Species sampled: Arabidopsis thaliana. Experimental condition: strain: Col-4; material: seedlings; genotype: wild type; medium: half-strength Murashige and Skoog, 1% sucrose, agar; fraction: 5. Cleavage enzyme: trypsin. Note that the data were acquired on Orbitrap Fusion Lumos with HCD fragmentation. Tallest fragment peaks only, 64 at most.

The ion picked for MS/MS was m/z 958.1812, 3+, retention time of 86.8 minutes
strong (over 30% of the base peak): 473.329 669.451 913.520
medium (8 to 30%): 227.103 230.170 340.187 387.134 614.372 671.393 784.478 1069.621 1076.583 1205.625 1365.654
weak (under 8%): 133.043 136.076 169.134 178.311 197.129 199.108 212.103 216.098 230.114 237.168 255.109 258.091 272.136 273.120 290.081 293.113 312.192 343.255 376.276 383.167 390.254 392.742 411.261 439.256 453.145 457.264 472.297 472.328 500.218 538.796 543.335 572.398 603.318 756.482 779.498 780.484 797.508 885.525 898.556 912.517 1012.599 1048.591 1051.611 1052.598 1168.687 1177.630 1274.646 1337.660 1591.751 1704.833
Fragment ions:
376.276  y1
473.329  y2
237.168  y2²⁺
572.398  y3
669.451  y4
797.508  y5
898.556  y6
1012.599  y7
1069.621  y8
1168.687  y9
343.255  b1
472.297  b2
543.335  b3
614.372  b4
671.393  b5
784.478  b6
913.520  b7
1076.583  b8
1205.625  b9
1365.654  b10
1591.751  b12
1704.833  b13
780.484  y5-NH3
1051.611  y8-H2O
1052.598  y8-NH3
756.482  a6
885.525  a7
1048.591  a8
1177.630  a9
1337.660  a10
169.134  int. PV-CO
197.129  int. PV
199.108  int. PE-CO
212.103  int. TQ-H2O
216.098  int. NT
227.103  int. PE
230.114  int. TQ
255.109  int. GNT-H2O
258.091  int. C(cam)P
273.120  int. GNT
290.081  int. EC(cam)
293.113  int. EY
340.187  int. PEL
387.134  int. EC(cam)P
439.256  int. PELV
453.145  int. YEC(cam)
500.218  int. C(cam)PEL
133.043  immonium C(cam)
136.076  immonium Y
230.170  whole tag
Leading candidate: (tmt)-IEAAGIEYEC(cam)PELVGNTQPVPK(tmt) - 0.99
Elemental formula: C122[13C]8H208N28[15N]2O40S | Calculated mass: 2871.5094 Da | Precursor error: +4.3 ppm | Intensity explained: 93% | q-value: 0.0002 | Protein: AT5g04600/T32M21_200 (T32M21_200, Q9LZ65) | Protein's organism: Arabidopsis thaliana | Stretches of unproven order: P11-E12